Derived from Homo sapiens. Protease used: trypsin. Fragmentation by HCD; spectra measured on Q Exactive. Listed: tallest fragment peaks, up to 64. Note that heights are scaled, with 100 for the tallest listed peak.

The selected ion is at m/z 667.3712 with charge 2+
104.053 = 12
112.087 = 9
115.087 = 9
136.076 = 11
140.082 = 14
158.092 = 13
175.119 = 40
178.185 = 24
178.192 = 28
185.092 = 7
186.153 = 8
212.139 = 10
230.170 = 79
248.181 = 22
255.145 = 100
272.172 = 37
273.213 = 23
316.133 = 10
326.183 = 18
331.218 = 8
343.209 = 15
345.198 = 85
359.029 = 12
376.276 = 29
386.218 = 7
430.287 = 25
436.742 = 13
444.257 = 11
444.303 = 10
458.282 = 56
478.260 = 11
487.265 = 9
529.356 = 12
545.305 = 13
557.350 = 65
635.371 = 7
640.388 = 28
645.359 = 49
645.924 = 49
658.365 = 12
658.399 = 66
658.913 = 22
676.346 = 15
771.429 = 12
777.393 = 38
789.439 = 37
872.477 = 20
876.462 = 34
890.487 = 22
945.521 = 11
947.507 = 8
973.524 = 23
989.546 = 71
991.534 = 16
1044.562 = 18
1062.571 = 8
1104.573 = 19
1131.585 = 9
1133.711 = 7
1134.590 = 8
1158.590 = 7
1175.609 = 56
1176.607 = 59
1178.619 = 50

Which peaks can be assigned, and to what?
175.119: y_1 +R, 272.172: y_2 +P, 343.209: y_3 +A, 444.257: y_4 +T, 545.305: y_5 +T, 676.346: y_6 +M, 777.393: y_7 +T, 876.462: y_8 +V, 989.546: y_9 +L, 345.198: b_1 +(tmt)-N(deam), 458.282: b_2 +L, 557.350: b_3 +V, 658.399: b_4 +T, 789.439: b_5 +M, 890.487: b_6 +T, 991.534: b_7 +T, 1062.571: b_8 +A, 158.092: y_1-NH3, 255.145: y_2-NH3, 326.183: y_3-NH3, 640.388: b_4-H2O, 771.429: b_5-H2O, 872.477: b_6-H2O, 973.524: b_7-H2O, 1044.562: b_8-H2O, 430.287: a_2, 529.356: a_3, 658.365: precursor-H2O++, 104.053: imm M, 112.087: imm R-NH3, 230.170: whole tag

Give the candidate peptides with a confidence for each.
{"(tmt)-N(deam)LVTMTTAPR": 0.99}